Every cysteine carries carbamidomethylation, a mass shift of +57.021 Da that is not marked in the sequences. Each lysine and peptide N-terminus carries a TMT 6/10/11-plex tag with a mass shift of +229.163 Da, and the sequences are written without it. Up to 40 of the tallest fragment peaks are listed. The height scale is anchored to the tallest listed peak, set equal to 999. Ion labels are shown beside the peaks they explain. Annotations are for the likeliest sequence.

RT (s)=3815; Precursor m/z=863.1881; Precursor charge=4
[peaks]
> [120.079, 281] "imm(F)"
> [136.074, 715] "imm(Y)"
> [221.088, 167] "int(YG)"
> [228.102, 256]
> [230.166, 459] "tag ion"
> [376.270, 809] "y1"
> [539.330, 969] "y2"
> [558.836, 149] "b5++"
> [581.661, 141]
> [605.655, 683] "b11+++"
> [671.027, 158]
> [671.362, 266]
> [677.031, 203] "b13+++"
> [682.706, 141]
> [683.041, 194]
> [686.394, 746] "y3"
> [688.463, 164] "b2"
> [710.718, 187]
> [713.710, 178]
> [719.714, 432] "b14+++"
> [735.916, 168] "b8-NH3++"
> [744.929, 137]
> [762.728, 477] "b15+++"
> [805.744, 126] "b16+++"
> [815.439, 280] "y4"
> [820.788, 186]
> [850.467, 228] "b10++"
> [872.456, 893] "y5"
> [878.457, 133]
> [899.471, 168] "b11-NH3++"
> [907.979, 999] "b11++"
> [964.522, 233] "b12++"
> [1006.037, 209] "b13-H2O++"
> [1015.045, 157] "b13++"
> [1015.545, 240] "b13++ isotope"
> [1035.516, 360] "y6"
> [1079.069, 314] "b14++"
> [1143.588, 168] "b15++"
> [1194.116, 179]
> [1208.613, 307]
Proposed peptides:
  TKPIW[+31.9898]TRNPDDITQEEYGEFYK (prob. 85%)
  something else (prob. 15%)
PTMs: dioxidation on W5
Chemical formula: C148[13C]12H240N33[15N]3O48
Calculated monoisotopic mass: 3448.7759 Da
Mass error: -15.2 ppm
Intensity explained: 81%
Bonds covered: 14 of 21
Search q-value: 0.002
From protein: Heat shock protein HSP 90-beta (Hsp90ab1, P11499)
Organism: Mus musculus
Precursor neutral mass: 3448.723 Da
Order not shown by the fragments: T1-K2, P3-W5, T6-D10

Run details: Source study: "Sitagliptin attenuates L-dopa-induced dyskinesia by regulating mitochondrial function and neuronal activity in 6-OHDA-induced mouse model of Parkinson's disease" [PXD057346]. organism=Mus musculus. Striatal proteins digested on S-Trap with trypsin/LysC, TMT 11-plex labelled, pooled, high-pH reversed-phase fractionated into 24 fractions; nanoLC on C18 with Orbitrap Exploris 240 plus FAIMS Pro (CV -45/-60), HCD MS/MS. Recorded for this sample: run type: fraction series; material: striatum; mixed conditions: vehicle + L-dopa and sitagliptin + L-dopa; fraction: fraction 03. The protein sample was treated with trypsin for digestion. The peptide ions were fragmented by HCD; the mass spectrometer was Orbitrap Exploris 240.